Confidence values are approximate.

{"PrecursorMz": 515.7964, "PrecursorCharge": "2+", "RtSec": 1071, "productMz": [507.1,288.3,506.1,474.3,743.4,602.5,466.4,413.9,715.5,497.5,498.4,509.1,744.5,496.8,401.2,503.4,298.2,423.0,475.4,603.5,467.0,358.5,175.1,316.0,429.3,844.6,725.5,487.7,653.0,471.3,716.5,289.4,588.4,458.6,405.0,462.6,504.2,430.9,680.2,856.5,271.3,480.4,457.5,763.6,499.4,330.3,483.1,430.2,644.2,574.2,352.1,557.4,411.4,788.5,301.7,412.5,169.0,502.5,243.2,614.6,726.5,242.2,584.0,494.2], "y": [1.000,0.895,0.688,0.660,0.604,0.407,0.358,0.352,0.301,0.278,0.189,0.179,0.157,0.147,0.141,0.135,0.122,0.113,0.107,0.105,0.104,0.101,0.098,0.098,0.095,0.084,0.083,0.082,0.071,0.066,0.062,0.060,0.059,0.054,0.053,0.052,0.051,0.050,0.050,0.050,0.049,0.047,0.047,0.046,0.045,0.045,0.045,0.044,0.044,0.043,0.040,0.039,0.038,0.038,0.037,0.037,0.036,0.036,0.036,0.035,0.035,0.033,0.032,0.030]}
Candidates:
* VSELKGEIR, confident
Formula: C44H79N13O15; Monoisotopic mass: 1029.5819 Da; Explained intensity: 60%; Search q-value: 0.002; Measured neutral mass: 1029.578 Da; Residues whose order the peaks leave open: G6-E7
Identified fragments: y1+ at 175.1, y2-NH3+ at 271.3, y2+ at 288.3, b3-H2O+ at 298.2, y5++ at 301.7, y6++ at 358.5, b4-H2O+ at 411.4, y7++ at 423.0, b4+ at 429.3, y8++ at 466.4, y4+ at 474.3, y4+ 13C at 475.4, p-H2O++ at 507.1, b5+ at 557.4, y5+ at 602.5, y5+ 13C at 603.5, y6+ at 715.5, y6+ 13C at 716.5, b7-H2O+ at 725.5, b7+ at 743.4, b7+ 13C at 744.5, y7+ at 844.6, b8+ at 856.5

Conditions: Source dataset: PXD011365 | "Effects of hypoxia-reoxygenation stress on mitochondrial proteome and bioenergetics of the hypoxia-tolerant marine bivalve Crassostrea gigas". The sample material stems from Magallana gigas. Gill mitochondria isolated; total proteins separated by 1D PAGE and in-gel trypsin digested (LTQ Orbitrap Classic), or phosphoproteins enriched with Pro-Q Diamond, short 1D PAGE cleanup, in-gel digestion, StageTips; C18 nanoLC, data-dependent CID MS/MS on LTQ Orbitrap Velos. The sample: material: gill mitochondria. Proteins were cut into peptides with trypsin. Which fragmentation method? CID. Fragment masses are of low resolution, good to about 0.5 m/z.